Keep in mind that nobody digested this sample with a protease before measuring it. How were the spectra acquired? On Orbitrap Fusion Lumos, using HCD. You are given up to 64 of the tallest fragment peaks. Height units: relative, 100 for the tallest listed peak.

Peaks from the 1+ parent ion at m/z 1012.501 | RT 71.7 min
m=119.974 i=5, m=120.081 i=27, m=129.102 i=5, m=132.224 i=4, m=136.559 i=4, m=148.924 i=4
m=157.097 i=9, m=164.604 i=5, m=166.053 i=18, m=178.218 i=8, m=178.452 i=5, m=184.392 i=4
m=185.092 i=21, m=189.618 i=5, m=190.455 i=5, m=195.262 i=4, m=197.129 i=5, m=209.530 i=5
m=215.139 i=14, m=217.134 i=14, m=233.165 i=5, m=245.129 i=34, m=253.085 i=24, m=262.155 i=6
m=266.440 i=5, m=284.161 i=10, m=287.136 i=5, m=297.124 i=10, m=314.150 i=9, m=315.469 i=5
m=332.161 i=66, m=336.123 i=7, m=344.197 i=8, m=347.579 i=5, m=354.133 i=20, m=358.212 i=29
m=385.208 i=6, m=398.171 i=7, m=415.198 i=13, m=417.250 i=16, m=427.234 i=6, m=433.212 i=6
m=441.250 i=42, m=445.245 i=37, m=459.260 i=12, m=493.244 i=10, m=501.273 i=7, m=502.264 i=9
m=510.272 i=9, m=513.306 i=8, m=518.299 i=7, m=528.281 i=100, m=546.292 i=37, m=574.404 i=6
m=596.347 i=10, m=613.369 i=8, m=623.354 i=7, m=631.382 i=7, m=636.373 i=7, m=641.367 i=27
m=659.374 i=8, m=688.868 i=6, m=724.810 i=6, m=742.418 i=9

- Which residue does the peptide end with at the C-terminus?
  Methionine, M.

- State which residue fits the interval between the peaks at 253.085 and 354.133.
  A gap of 101.048 fits threonine (T), residue mass 101.048.

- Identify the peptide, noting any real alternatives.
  {"SPFLTITSM[Oxidation]": "99%"}

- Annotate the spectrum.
  120.081 imm F
157.097 a2
166.053 y1
185.092 b2
197.129 int LT-H2O
215.139 int LT
217.134 int PF-CO
245.129 int PF
253.085 y2
332.161 b3
336.123 y3-H2O
354.133 y3
358.212 int PFL
417.250 a4
427.234 b4-H2O
445.245 b4
459.260 int PFLT
518.299 a5
528.281 b5-H2O
546.292 b5
631.382 a6
641.367 b6-H2O
659.374 b6
742.418 b7-H2O